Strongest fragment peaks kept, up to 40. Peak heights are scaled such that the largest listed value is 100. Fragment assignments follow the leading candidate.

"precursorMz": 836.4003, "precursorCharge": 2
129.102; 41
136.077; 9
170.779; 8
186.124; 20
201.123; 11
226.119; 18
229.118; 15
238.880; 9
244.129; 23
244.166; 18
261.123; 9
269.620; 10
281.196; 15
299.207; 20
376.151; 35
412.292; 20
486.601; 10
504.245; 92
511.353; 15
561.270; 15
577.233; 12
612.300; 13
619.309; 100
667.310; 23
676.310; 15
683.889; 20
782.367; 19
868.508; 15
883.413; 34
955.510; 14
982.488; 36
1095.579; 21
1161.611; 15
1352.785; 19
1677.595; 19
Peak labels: {"y2 +KP": 244.166, "y5 +PYD": 619.309, "y6 +Y": 782.367, "y7 +T": 883.413, "y8 +V": 982.488, "y9 +L": 1095.579, "b2 +LD": 229.118, "b6": 577.233, "y4-18": 504.245, "a2": 201.123, "int DK": 244.129, "int YP": 261.123, "int PYD": 376.151, "imm Y": 136.077}
Ranking:
1. LDGGSM[Oxidation]LVTYPYDKP (almost certain)
Monoisotopic mass: 1670.7862 Da
Mass error: -0.1 ppm
Explained intensity: 55%
Bond coverage: 7 of 14
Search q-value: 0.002
Taxon: Homo sapiens
Order not fixed by the main ion series: L1-D2, G3-M6, P11-D13, K14-P15

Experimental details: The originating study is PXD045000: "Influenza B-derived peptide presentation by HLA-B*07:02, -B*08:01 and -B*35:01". Source species: Homo sapiens. Recorded for this sample: strain: C1R.B*07:02; material: B-lymphoblastoid cells; genotype: transfected with HLA-B*07:02; treatment: uninfected; extract: HLA class I peptides immunopurified with W6/32 antibody; fraction: pool 1. Digestion enzyme: none used. The data come from Q Exactive.